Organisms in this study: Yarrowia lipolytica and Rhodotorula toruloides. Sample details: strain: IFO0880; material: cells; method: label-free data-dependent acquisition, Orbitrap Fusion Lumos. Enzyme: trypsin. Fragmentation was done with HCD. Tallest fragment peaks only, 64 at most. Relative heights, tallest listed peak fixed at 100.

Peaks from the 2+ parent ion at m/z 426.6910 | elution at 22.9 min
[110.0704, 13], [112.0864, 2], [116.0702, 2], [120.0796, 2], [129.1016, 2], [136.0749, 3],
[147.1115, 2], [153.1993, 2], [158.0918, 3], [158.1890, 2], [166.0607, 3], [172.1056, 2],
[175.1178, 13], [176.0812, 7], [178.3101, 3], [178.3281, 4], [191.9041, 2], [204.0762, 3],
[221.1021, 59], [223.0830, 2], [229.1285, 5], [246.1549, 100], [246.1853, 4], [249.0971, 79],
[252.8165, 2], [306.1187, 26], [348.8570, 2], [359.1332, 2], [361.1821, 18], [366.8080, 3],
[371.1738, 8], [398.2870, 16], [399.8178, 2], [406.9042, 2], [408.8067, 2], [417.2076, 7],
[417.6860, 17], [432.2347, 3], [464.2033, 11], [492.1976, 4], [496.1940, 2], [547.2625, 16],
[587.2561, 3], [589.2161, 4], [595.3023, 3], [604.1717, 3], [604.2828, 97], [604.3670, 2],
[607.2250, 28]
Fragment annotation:
| m/z | ion |
|---|---|
| 175.1178 | y1 |
| 246.1549 | y2 |
| 361.1821 | y3 |
| 547.2625 | y4 |
| 604.2828 | y5 |
| 371.1738 | y6(2+) |
| 249.0971 | b2 |
| 306.1187 | b3 |
| 492.1976 | b4 |
| 607.2250 | b5 |
| 158.0918 | y1-NH3 |
| 229.1285 | y2-NH3 |
| 587.2561 | y5-NH3 |
| 589.2161 | b5-H2O |
| 221.1021 | a2 |
| 464.2033 | a4 |
| 417.6860 | parent-H2O(2+) |
| 359.1332 | internal GWD |
| 496.1940 | internal HGWD |
| 110.0704 | imm(H) |
| 112.0864 | imm(R-NH3) |
Proposed sequence: [-17.0265]-QHGWDAR
Conf.: confident, 99%
PTMs: cyclisation to pyroglutamate on the N-terminus
Molecular formula: C37H49N13O11
Monoisotopic mass: 851.3674 Da
Share of listed intensity explained: 85%
Bond coverage: 6 of 6
Measured neutral mass: 851.367 Da
Order taken from the database: none